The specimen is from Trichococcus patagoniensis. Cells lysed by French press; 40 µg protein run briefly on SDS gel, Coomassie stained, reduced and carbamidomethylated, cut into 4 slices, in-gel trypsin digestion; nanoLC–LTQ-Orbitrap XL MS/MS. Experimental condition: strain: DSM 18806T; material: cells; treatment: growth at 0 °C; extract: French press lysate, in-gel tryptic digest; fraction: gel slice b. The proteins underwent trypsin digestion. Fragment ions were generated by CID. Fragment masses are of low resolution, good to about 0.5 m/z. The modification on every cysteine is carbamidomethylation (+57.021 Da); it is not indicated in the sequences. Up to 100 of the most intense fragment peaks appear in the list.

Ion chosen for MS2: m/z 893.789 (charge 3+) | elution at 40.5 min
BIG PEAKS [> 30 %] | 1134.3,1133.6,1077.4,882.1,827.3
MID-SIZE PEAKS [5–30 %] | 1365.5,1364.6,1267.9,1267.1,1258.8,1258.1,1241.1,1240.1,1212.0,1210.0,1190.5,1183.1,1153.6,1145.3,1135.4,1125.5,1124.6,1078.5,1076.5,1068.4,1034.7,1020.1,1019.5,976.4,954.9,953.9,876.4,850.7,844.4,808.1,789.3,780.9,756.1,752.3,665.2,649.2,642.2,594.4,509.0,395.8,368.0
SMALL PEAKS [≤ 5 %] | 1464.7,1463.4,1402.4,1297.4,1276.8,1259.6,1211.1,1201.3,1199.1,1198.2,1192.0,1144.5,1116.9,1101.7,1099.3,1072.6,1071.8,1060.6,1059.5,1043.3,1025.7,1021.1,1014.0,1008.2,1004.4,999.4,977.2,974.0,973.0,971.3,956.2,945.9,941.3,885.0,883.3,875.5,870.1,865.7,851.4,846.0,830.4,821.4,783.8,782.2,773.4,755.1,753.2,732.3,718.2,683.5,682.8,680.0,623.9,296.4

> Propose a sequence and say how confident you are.
EAGGVLDMDTKVVSSITSHSAGYLNK
Match probability: 99%
Runners-up: none

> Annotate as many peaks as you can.
y21^2+ at 1133.6, y10 at 1077.4, y24^3+ at 827.3, y19^2+ at 1019.5, y10 isotope at 1078.5, y9 at 976.4, y7 at 752.3, y20-H2O^2+ or y20-NH3^2+ at 1068.4, y25^3+ at 850.7, y24^2+ at 1240.1, y21-H2O^2+ at 1124.6, b24^2+ at 1210.0, b25^2+ at 1267.1, y18^2+ at 953.9, y23^3+ at 808.1, b23^2+ at 1153.6, y13 at 1364.6, y22^2+ at 1183.1, y6 at 665.2, y13 isotope at 1365.5, b7 at 642.2, y11 at 1190.5, y13^2+ at 682.8, y7 isotope at 753.2, b10-H2O at 971.3, y14^2+ at 732.3, y16^2+ at 846.0

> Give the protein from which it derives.
Formate acetyltransferase (C8U37_10827, A0A2T5IKY9), residues 59 to 84.

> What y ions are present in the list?
y6, y7, y9, y10, y11, y13, y14, y16, y18, y19, y21, y22, y23, y24 and y25.

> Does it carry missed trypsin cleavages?
1, located after K11.